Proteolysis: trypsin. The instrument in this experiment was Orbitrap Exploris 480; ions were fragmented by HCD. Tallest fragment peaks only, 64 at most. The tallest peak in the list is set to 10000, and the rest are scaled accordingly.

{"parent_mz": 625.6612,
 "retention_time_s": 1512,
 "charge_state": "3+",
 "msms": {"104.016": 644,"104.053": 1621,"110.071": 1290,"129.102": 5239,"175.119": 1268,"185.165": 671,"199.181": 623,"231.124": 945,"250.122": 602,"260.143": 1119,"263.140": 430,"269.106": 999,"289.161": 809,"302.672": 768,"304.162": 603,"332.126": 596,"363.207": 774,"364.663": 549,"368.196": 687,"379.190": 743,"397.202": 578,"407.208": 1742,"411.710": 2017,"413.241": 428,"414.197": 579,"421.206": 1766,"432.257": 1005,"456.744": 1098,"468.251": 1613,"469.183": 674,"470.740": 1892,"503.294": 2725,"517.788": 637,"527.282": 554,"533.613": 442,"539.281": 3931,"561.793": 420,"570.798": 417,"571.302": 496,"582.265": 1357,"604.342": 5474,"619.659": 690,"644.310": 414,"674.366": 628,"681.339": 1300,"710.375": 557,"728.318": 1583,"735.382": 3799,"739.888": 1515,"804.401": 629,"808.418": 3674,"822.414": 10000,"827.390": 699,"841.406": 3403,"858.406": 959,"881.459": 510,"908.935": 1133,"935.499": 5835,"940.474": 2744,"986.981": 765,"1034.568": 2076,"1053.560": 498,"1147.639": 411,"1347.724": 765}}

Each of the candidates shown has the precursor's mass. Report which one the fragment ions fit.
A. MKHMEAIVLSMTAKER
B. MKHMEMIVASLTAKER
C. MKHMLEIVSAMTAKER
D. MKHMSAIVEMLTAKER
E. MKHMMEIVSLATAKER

Best fit: A
Series b and y, matched ions: 30 for A, 12 for B, 15 for C, 12 for D and 12 for E.

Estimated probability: 99%
Labelled peaks:
822.414 → y7
935.499 → y8
604.342 → y5
539.281 → y14+++
735.382 → y6
808.418 → y14++
841.406 → b7
940.474 → b8
503.294 → y4
1034.568 → y9
411.710 → y7++
470.740 → b8++
421.206 → b7++
104.053 → Imm-M
468.251 → y8++
728.318 → b6
739.888 → y13++
110.071 → Imm-H
175.119 → y1
260.143 → b2
432.257 → y3
269.106 → internal HM
302.672 → y5++
1347.724 → y12
379.190 → b3-H2O
619.659 → precursor-H2O+++
368.196 → y6++
469.183 → internal HMEA
517.788 → y9++
804.401 → y7-H2O
674.366 → y12++
304.162 → y2
332.126 → internal MEA
397.202 → b3
527.282 → b9++
364.663 → b6++
1053.560 → b9
571.302 → b10++ isotope
413.241 → internal EAIV
561.793 → b10-H2O++
570.798 → b10++
1147.639 → y10